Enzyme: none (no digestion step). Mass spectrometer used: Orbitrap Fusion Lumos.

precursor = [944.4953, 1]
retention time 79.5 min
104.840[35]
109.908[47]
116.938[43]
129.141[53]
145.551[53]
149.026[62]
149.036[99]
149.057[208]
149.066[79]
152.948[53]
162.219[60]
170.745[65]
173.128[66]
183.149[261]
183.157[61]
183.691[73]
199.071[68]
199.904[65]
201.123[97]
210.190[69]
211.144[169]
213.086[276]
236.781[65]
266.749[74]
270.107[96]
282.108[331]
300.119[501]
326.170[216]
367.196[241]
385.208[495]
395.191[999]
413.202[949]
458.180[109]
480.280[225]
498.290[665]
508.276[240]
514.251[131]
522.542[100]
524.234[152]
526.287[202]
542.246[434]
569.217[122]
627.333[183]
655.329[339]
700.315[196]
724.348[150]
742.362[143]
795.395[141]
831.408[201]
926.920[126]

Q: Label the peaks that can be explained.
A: 831.408 = y8+, 211.144 = b2+ +LP, 326.170 = b3+ +D, 413.202 = b4+ +S, 526.287 = b5+ +I, 655.329 = b6+ +E, 742.362 = b7+ +S, 395.191 = b4-H2O+, 508.276 = b5-H2O+, 724.348 = b7-H2O+, 183.149 = a2+, 385.208 = a4+, 498.290 = a5+, 627.333 = a6+, 173.128 = internal SI-CO, 201.123 = internal SI, 213.086 = internal PD, 282.108 = internal PDS-H2O, 300.119 = internal PDS, 542.246 = internal PDSIE

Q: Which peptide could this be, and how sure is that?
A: LPDSIESAL, 0.99